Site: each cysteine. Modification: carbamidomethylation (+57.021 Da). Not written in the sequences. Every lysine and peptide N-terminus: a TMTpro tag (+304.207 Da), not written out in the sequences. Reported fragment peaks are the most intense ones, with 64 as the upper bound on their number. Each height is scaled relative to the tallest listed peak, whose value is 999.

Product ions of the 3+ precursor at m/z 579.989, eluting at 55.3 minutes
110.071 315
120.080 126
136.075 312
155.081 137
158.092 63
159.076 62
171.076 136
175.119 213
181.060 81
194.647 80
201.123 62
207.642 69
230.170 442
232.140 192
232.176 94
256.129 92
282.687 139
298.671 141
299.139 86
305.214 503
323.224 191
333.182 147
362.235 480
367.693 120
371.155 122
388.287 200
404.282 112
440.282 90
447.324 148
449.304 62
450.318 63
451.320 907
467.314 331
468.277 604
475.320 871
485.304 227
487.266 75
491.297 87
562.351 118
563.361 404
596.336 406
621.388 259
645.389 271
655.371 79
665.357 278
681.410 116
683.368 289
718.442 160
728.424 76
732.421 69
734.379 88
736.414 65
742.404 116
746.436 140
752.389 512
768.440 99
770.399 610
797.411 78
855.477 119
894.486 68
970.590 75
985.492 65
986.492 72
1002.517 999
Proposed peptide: YQSSLSSTEK
Match probability: 0.99
PTMs: only the fixed ones | Intensity explained: 37% | Bond coverage: 8 of 9 | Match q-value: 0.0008 | Measured neutral mass: 1736.945 Da | Order taken from the database: T8-E9
Matched peaks:
m/z 451.32: y1
m/z 681.41: y3
m/z 768.44: y4
m/z 855.48: y5
m/z 468.28: b1
m/z 596.34: b2
m/z 683.37: b3
m/z 770.40: b4
m/z 562.35: y2-H2O
m/z 665.36: b3-H2O
m/z 752.39: b4-H2O
m/z 440.28: a1
m/z 655.37: a3
m/z 742.40: a4
m/z 136.08: imm Y
m/z 305.21: intact tag

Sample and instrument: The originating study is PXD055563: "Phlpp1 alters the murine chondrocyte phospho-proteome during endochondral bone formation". The biological material was derived from Mus musculus. The sample: material: chondrocytes; extract: total protein (unenriched); fraction: 05. Proteolytic enzyme: trypsin. The instrument used was Orbitrap Fusion Lumos.